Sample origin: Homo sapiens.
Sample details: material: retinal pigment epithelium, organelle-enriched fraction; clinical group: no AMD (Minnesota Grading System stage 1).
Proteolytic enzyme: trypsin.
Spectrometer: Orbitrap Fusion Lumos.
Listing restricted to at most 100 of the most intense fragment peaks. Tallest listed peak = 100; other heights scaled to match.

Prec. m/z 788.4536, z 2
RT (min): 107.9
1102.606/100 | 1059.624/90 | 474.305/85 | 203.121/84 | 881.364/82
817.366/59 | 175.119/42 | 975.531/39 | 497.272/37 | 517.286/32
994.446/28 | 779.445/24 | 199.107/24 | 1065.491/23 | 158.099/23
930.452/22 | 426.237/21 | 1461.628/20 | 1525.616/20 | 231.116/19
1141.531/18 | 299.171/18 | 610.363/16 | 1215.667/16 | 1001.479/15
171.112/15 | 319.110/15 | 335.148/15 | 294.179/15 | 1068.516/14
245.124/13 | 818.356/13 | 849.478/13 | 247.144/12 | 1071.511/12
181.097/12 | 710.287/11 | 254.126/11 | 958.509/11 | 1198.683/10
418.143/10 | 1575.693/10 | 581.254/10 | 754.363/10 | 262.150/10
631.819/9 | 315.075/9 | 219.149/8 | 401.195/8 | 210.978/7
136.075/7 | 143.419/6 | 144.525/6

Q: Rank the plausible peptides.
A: VFNRPILFDIVSR (very strong, 99%)

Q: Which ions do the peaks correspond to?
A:
y1: 175.119
y2: 262.150
y4: 474.305
y7: 849.478
y9: 1059.624
b2: 247.144
b4: 517.286
b9: 1102.606
b10: 1215.667
y2-NH3: 245.124
b10-NH3: 1198.683
a2: 219.149
parent-H2O++: 779.445

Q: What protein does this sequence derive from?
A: Transient receptor potential cation channel subfamily V member 4 (TRPV4, Q9HBA0), residues 148 to 160.

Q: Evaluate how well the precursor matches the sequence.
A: -0.4 ppm, based on a calculated m/z of 788.4539.

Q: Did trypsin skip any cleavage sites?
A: None were missed.

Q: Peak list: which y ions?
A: y1, y2, y4, y7 and y9.